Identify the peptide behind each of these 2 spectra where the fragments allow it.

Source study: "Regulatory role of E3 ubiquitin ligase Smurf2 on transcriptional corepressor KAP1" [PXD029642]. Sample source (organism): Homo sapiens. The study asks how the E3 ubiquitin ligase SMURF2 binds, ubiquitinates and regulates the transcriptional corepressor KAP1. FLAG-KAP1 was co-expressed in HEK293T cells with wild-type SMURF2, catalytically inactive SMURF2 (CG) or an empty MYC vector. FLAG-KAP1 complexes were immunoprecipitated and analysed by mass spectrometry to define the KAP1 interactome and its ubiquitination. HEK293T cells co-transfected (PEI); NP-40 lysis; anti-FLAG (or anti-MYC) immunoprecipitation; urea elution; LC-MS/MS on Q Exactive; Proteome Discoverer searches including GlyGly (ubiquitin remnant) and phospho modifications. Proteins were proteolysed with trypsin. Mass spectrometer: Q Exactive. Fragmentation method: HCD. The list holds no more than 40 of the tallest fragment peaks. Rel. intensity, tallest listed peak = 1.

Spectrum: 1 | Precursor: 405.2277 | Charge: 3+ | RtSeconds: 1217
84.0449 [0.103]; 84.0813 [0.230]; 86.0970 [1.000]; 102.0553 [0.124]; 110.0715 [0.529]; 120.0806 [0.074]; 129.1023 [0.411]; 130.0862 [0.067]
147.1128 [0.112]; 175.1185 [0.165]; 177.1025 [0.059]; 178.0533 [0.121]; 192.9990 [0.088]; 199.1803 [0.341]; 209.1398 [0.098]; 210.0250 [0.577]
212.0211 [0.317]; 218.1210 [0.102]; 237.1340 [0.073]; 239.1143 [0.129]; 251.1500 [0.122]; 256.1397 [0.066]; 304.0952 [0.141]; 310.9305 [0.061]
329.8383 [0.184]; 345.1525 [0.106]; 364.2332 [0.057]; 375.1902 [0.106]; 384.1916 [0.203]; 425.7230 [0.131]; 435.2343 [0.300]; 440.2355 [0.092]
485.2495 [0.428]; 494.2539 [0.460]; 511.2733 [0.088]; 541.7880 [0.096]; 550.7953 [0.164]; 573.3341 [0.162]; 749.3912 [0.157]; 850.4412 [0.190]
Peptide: IIHTGEKPYR
How sure: moderate
Lower-ranked matches: IIHTGERPYK (very low); ILHTGEKPYR (very low)
Marked peaks (top candidate):
175.1185 → y(1)
435.2343 → y(3)
218.1210 → y(3)++
749.3912 → y(6)
850.4412 → y(7)
425.7230 → y(7)++
494.2539 → y(8)++
329.8383 → y(8)+++
550.7953 → y(9)++
364.2332 → b(3)
485.2495 → y(8)-H2O++
541.7880 → y(9)-H2O++
511.2733 → b(9)-H2O++
199.1803 → a(2)
239.1143 → internal-HT
251.1500 → internal-IH
84.0449 → Imm-E-H2O
84.0813 → Imm-K-NH3
86.0970 → Imm-L/I
102.0553 → Imm-E
110.0715 → Imm-H

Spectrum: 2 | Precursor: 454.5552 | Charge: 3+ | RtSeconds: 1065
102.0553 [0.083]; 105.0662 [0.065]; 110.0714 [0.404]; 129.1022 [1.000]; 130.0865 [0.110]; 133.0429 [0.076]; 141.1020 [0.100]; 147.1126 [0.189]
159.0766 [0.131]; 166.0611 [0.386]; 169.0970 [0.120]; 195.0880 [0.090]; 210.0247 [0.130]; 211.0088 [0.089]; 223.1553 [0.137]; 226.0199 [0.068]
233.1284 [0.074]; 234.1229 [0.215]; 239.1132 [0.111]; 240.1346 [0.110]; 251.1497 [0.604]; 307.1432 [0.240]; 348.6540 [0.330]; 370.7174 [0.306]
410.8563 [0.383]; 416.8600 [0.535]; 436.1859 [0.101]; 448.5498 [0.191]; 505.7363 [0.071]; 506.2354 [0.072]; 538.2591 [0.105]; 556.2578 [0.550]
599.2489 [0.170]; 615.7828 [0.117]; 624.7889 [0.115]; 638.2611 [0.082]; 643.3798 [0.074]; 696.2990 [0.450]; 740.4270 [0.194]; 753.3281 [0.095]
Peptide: IHTGEKPYEC(cam)K
How sure: moderate
Lower-ranked matches: LHTGEKPYEC(cam)K (very low)
The I/L forms fit the peaks equally well.
Marked peaks (top candidate):
147.1126 → y(1)
307.1432 → y(2)
436.1859 → y(3)
599.2489 → y(4)
696.2990 → y(5)
348.6540 → y(5)++
505.7363 → y(8)++
556.2578 → y(9)++
624.7889 → y(10)++
416.8600 → y(10)+++
251.1497 → b(2)
538.2591 → b(5)
129.1022 → y(1)-H2O
130.0865 → y(1)-NH3
615.7828 → y(10)-H2O++
223.1553 → a(2)
448.5498 → prec-H2O+++
159.0766 → internal-TG
239.1132 → internal-HT
102.0553 → Imm-E
110.0714 → Imm-H
133.0429 → Imm-C(cam)
506.2354 → y(8)++ iso1